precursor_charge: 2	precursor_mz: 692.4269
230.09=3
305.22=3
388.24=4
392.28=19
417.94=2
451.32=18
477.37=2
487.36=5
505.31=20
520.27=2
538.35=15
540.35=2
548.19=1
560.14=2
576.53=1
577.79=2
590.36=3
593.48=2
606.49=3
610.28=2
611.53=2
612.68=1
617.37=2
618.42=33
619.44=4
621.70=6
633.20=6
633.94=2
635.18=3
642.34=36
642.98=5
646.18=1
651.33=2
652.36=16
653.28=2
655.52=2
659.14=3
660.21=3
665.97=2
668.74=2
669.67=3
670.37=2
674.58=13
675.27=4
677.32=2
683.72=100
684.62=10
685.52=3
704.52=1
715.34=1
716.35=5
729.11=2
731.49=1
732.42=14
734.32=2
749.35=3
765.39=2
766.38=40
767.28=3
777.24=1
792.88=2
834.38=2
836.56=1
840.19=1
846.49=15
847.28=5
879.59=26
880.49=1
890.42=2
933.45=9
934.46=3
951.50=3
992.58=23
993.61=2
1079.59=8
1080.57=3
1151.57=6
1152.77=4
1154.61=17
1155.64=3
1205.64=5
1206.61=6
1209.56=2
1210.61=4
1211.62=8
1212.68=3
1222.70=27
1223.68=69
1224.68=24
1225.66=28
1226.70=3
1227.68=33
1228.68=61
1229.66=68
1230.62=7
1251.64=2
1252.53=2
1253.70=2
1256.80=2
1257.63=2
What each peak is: b_1 = 392.28 | y_1 = 451.32 | a_2 = 477.37 | b_2-H2O = 487.36 | b_2 = 505.31 | y_2 = 538.35 | a_3 = 590.36 | b_3 = 618.42 | b_3 13C = 619.44 | y_3 = 652.36 | y_3 13C = 653.28 | p-H2O^2 = 683.72 | b_4 = 732.42 | y_4-NH3 = 749.35 | y_4 = 766.38 | y_4 13C = 767.28 | b_5 = 846.49 | y_5 = 879.59 | y_5 13C = 880.49 | b_6 = 933.45 | b_6 13C = 934.46 | y_6 = 992.58 | y_6 13C = 993.61
Best hit: (+304.21)-SLLNNSK(+304.21), confident
Elemental formula: C48[13C]14H108N12[15N]4O18; Calculated monoisotopic mass: 1382.8379 Da; Mass error: +1.0 ppm; Intensity explained: 40%; Bonds covered: 6 of 6; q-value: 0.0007; Protein's organism: Homo sapiens; Observed mass: 1382.839 Da; Residues the ladder does not order: none

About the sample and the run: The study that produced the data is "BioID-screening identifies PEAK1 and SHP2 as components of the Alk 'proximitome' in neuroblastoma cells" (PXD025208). Derived from Homo sapiens. Recorded for this sample: strain: neuroblastoma cell line expressing inducible ALK-BirA*; material: cells; extract: streptavidin pull-down of biotinylated proteins. The protein sample was treated with trypsin for digestion. MS/MS on Orbitrap Fusion Lumos, fragmentation by CID. The fragment scans are low resolution (about ±0.5 m/z).